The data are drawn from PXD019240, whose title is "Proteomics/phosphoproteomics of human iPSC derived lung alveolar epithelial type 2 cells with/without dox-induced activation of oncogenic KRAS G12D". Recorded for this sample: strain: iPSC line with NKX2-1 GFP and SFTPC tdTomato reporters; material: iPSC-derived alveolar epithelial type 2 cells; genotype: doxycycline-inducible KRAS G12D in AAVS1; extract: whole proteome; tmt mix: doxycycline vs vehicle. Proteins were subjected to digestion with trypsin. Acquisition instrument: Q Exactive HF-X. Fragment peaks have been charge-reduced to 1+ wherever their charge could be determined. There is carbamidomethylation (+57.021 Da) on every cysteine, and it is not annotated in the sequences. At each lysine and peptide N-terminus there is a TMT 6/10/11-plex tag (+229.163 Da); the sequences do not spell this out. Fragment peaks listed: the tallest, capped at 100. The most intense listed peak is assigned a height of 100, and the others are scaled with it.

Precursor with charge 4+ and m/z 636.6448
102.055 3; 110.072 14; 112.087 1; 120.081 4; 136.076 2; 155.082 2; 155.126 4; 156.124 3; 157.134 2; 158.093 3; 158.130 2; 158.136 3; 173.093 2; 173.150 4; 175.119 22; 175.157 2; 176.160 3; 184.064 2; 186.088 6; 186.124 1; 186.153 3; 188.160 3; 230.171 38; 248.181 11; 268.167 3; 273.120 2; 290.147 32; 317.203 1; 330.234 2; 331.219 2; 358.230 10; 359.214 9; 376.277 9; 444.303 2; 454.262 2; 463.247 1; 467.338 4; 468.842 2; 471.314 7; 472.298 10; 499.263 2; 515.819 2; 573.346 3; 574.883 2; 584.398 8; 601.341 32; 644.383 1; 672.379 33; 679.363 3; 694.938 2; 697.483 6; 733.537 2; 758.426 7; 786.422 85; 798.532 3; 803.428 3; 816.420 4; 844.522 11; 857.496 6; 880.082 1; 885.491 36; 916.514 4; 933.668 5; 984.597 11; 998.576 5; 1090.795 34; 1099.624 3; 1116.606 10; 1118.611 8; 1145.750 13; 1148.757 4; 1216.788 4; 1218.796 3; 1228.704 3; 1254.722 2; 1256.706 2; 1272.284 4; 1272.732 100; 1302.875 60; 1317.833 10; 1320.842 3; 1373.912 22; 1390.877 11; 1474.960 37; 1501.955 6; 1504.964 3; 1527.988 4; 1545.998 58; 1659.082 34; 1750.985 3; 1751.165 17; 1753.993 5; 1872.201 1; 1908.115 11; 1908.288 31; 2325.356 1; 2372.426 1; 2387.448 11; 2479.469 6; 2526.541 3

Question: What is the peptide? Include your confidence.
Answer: ELEANVLATAPDKKK
How sure: firm

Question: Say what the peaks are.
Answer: Imm-E 102.055, internal-AT-H2O 155.082, internal-AN-CO 158.093, internal-AT 173.093, internal-AN 186.088, whole tag 230.171, a1 331.219, b1 359.214, y1 376.277, a2 444.303, b2 472.298, a3 573.346, b3 601.341, a4 644.383, b4 672.379, y2 733.537, a5 758.426, b5 786.422, a6 857.496, b6 885.491, b7 998.576, y3 1090.795, precursor(2+) 1272.284, y5 1302.875, y6 1373.912, y7 1474.960, y8-H2O 1527.988, y8 1545.998, y9 1659.082, y11 1872.201

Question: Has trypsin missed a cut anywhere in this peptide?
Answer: It contains 2, located after K13 and K14.

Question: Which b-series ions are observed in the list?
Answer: b1, b2, b3, b4, b5, b6 and b7.

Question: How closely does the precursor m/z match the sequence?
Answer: The error is -0.2 ppm relative to the theoretical m/z of 636.6449.